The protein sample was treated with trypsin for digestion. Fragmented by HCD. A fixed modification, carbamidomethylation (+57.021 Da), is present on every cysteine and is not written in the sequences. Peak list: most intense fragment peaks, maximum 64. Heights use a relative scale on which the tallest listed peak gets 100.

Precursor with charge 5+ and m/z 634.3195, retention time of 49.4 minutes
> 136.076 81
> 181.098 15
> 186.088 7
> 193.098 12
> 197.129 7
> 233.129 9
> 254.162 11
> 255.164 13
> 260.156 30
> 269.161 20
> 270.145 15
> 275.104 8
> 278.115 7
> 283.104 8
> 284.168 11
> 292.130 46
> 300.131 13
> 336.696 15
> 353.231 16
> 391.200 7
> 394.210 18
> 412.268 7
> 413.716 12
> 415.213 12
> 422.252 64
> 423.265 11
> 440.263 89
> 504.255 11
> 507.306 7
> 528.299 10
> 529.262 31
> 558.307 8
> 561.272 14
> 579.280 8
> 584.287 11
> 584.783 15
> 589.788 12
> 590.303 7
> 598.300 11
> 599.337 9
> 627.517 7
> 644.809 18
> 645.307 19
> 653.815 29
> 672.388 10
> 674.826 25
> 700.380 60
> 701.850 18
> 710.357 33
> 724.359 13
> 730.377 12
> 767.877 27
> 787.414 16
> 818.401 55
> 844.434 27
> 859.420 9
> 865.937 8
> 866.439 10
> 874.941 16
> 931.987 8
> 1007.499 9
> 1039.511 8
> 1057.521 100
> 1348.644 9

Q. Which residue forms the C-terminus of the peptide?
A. Lysine (K).

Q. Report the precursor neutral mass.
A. First m/z − 1.00728, then × 5: 3166.561 Da.

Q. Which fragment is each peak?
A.
- 136.076: immonium Y
- 186.088: int GQ
- 197.129: int PV
- 254.162: b2
- 260.156: b5-H2O(2+)
- 269.161: b5(2+)
- 278.115: int YN
- 292.130: int YQ
- 300.131: int NGQ
- 353.231: b3
- 391.200: int VYQ
- 394.210: b7(2+)
- 412.268: a4
- 413.716: b8-H2O(2+)
- 415.213: y3
- 422.252: b4-H2O
- 440.263: b4
- 504.255: b9(2+)
- 528.299: y4
- 529.262: y9(2+)
- 561.272: b10(2+)
- 584.287: y10-H2O(2+)
- 584.783: y10-NH3(2+)
- 589.788: b11(2+)
- 599.337: y5
- 644.809: b12-H2O(2+)
- 645.307: b12-NH3(2+)
- 653.815: b12(2+)
- 672.388: a6
- 674.826: y11(2+)
- 700.380: b6
- 701.850: b13-NH3(2+)
- 710.357: b13(2+)
- 724.359: y12(2+)
- 730.377: y6
- 767.877: y13(2+)
- 787.414: b7
- 818.401: y14(2+)
- 844.434: b8
- 859.420: y7
- 865.937: y15-H2O(2+)
- 866.439: y15-H2O(2+)+i
- 874.941: y15(2+)
- 1007.499: b9
- 1039.511: y9-H2O
- 1057.521: y9
- 1348.644: y11

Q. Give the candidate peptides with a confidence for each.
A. RPVSPYSGYNGQLLTSVYQPTEMALMHK [0.99]

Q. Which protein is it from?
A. G-protein coupled receptor family C group 5 member C (GPRC5C, Q9NQ84), residues 353 to 380.

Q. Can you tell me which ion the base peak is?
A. m/z 1057.521 = y9; the last 9 residues (PTEMALMHK), charge 1+.

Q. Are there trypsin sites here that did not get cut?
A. No missed sites.